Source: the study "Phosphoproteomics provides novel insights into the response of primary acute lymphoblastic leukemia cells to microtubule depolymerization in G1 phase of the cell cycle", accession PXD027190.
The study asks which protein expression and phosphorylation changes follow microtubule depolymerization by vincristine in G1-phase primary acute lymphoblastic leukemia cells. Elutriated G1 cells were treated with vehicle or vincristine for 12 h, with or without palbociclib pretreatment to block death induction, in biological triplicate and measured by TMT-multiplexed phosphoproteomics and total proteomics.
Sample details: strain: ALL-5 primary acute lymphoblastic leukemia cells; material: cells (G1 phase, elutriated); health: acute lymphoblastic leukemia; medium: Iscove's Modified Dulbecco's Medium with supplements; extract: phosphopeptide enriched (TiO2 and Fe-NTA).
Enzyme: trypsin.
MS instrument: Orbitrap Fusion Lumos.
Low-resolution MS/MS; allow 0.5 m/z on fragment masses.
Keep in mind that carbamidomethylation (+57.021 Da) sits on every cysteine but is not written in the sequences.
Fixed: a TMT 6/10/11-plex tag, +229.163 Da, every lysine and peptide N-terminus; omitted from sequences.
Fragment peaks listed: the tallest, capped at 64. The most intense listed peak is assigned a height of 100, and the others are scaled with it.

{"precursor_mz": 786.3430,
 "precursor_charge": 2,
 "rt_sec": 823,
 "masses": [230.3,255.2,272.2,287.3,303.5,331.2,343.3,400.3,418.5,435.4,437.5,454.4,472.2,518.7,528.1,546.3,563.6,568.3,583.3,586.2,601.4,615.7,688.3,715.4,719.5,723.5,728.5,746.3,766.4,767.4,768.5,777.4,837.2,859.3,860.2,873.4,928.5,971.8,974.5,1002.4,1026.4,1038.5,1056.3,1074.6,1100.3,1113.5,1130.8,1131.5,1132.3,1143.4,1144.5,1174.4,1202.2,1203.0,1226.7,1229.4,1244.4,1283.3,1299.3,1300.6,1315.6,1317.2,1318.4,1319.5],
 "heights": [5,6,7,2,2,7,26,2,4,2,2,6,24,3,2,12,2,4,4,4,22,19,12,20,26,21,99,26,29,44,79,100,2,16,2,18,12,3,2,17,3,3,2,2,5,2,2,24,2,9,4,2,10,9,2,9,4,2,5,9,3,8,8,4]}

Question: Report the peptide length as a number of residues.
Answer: 11 residues in total.

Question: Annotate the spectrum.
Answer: 272.2 y2 +PR | 343.3 y3 +A | 472.2 y4 +E | 601.4 y5 +E | 859.3 y7 +EE | 1026.4 y8 +S(ph) | 331.2 b1 +T | 418.5 b2 +S | 546.3 b3 +Q | 1100.3 b7 | 1229.4 b8 +E | 1300.6 b9 +A | 255.2 y2-17 | 454.4 y4-18 | 583.3 y5-18 | 928.5 y8-98 | 1056.3 y9-98 | 1143.4 y10-98 | 400.3 b2-18 | 873.4 b6-98 | 1002.4 b7-98 | 1131.5 b8-98 | 777.4 parent-18(2+) | 860.2 y7 isotope | 1144.5 y10-98 isotope

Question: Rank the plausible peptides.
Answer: {"TSQS(ph)EEEEAPR": "99%"}

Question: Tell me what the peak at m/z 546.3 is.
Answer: m/z: 546.3 | Ion: b3 | Description: the first 3 residues (TSQ), charge 1+

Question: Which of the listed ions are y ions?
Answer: y2, y3, y4, y5, y7 and y8.